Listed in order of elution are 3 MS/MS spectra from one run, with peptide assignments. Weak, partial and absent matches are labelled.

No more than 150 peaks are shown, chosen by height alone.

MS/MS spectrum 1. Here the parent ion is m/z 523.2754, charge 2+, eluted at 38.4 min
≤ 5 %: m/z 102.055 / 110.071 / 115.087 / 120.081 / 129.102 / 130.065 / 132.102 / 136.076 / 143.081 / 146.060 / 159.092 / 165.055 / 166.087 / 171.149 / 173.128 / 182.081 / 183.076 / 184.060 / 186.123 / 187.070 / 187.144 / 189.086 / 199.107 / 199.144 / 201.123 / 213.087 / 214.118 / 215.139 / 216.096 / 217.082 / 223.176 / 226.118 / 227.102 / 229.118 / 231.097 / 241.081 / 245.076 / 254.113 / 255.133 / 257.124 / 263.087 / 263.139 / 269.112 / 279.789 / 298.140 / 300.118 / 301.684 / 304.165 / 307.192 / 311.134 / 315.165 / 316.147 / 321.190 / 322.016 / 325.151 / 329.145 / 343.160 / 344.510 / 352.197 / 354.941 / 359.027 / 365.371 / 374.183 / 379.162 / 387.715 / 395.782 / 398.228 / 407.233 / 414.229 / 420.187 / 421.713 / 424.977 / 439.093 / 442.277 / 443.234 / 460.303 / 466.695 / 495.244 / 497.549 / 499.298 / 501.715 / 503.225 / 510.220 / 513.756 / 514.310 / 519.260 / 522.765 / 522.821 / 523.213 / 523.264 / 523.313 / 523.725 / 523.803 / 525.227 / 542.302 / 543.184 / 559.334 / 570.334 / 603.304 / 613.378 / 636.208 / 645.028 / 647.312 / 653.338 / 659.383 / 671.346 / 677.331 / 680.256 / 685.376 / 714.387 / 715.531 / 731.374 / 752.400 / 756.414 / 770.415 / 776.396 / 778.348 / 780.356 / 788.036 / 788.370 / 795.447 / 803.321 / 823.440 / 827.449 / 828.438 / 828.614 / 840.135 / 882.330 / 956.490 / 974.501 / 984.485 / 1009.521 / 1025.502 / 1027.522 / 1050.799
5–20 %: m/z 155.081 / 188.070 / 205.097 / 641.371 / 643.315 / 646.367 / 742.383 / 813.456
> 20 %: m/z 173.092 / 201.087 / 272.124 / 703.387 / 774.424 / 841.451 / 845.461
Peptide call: AEAARATREA
Confidence in the match: leaning
Marked peaks: immonium E = 102.055, int AA-CO = 115.087, int AA = 143.081, a2 = 173.092, b2-H2O = 183.076, b2 = 201.087, b3-H2O = 254.113, b3 = 272.124, a4 = 315.165, b4-H2O = 325.151, b4 = 343.160, y6++ = 352.197, y7++ = 387.715, b8++ = 414.229, b7-H2O = 653.338, b7 = 671.346, y6-H2O = 685.376, y6 = 703.387, y7-H2O = 756.414, y7 = 774.424, b8 = 827.449, y8-NH3 = 828.438, y8 = 845.461, b9 = 956.490, y9 = 974.501

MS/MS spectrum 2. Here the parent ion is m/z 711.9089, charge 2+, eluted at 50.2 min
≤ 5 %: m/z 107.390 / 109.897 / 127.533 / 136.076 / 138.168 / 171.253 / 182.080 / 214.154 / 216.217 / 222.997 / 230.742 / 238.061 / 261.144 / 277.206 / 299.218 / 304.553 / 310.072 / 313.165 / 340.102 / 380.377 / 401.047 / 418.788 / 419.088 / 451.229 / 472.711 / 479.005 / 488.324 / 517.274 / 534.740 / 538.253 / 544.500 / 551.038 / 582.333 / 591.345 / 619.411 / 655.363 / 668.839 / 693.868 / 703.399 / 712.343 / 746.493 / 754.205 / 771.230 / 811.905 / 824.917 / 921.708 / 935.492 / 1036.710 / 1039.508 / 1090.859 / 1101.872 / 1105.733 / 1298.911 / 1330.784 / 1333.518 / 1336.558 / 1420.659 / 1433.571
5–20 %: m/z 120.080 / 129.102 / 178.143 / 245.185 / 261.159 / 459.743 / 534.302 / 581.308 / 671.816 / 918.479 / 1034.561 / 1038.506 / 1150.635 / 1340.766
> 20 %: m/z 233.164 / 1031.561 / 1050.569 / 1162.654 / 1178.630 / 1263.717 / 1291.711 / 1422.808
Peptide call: unassigned

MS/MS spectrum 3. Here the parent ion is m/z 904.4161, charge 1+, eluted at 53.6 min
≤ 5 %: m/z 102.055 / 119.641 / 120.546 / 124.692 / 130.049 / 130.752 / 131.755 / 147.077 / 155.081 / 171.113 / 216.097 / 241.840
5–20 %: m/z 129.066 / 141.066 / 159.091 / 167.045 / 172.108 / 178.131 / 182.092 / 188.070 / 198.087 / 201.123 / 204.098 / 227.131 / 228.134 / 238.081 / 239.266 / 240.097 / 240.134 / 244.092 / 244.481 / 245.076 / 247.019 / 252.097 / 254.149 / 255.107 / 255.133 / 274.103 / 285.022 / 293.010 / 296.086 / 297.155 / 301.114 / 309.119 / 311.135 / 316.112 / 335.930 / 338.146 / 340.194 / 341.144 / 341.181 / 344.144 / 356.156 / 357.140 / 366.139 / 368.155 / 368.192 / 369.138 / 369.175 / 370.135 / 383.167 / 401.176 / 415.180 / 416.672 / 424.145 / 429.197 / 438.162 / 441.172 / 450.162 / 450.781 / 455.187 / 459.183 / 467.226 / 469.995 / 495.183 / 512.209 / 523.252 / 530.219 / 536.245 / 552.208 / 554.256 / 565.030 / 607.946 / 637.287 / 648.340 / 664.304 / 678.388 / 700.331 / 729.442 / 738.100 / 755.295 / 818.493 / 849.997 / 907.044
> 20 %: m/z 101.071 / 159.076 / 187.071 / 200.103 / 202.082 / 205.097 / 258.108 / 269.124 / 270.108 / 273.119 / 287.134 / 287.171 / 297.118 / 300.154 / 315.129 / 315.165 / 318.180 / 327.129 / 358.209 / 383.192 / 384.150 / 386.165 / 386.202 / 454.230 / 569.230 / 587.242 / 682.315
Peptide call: GEQASGGLW
Confidence in the match: fairly confident
Marked peaks: immonium Q = 101.071, immonium E = 102.055, a2 = 159.076, immonium W = 159.091, b2 = 187.071, int ASG-H2O = 198.087, int SGG = 202.082, y1 = 205.097, int ASG = 216.097, int GGL = 228.134, int ASGG = 273.119, a3 = 287.134, b3 = 315.129, int SGGL = 315.165, y2 = 318.180, b4-H2O = 368.155, b4-NH3 = 369.138, b4 = 386.165, b5-H2O = 455.187, b6-H2O = 512.209, b6 = 530.219, b7-H2O = 569.230, b7 = 587.242, b8-H2O = 682.315, b8 = 700.331

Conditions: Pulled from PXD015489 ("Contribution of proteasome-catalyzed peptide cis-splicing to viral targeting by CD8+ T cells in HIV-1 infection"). Sample origin: Homo sapiens. The study asks whether proteasome-catalyzed peptide cis-splicing generates HLA class I-bound HIV-1 epitopes on infected cells. HLA-I peptides were immunoprecipitated from HIV-1-infected and uninfected human cell lines (C8166 T cells and CD4.221 single HLA allele transfectants) and sequenced de novo by LC-MS/MS to find spliced viral peptides. Experimental condition: strain: C8166; material: T cell line cells; treatment: HIV-1 IIIB infection; extract: HLA class I-bound peptides (W6/32 immunoprecipitation). The experiment did not involve protease digestion of the sample. The instrument in this experiment was Orbitrap Fusion Lumos.